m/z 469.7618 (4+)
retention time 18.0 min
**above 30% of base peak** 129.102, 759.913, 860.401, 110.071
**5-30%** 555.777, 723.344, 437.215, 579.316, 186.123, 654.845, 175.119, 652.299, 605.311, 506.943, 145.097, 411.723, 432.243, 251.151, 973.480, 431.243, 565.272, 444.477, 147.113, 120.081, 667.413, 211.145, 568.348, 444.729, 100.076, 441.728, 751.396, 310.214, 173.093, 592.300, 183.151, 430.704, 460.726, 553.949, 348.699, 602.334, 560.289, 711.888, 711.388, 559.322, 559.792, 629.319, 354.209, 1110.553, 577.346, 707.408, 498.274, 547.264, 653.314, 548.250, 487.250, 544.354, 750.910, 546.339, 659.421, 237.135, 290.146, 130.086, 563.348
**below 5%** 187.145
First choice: ATGKPLVVHLHASQFDR (confidence 99%)
Formula: C84H134N26O23; Calculated monoisotopic mass: 1875.0115 Da; Mass error: +3.5 ppm; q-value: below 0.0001; Source protein: starch synthase (Amuc_1869, B2UN72); Residues: 174-190; Protein's organism: Akkermansia muciniphila; Order not shown by the fragments: G3-K4, A12-S13
Identified fragments: 175.119 = y1+, 290.146 = y2+, 437.215 = y3+, 565.272 = y4+, 723.344 = y6+, 860.401 = y7+, 430.704 = y7++, 973.480 = y8+, 487.250 = y8++, 1110.553 = y9+, 555.777 = y9++, 605.311 = y10++, 654.845 = y11++, 711.388 = y12++, 759.913 = y13++, 506.943 = y13+++, 602.334 = y16+++, 173.093 = b2+, 568.348 = b6+, 667.413 = b7+, 577.346 = b11++, 547.264 = y4-H2O+, 548.250 = y4-NH3+, 750.910 = y13-H2O++, 751.396 = y13-NH3++, 145.097 = a2+, 183.151 = internal-PL-CO, 186.123 = internal-GK, 211.145 = internal-PL, 237.135 = internal-VH, 251.151 = internal-HL, 310.214 = internal-PLV, 546.339 = internal-PLVVH, 659.421 = internal-PLVVHL, 110.071 = imm. H, 120.081 = imm. F, 711.888 = y12++ M+1

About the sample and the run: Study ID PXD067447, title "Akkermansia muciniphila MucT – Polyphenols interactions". Sample from Akkermansia muciniphila ATCC BAA-835. The sample: strain: MucT (ATCC BAA-835); material: cells; medium: basal medium; treatment: vehicle control; time: 21 h. Peptides were produced with trypsin as the protease. Recorded with HCD fragmentation (instrument: Orbitrap Exploris 480).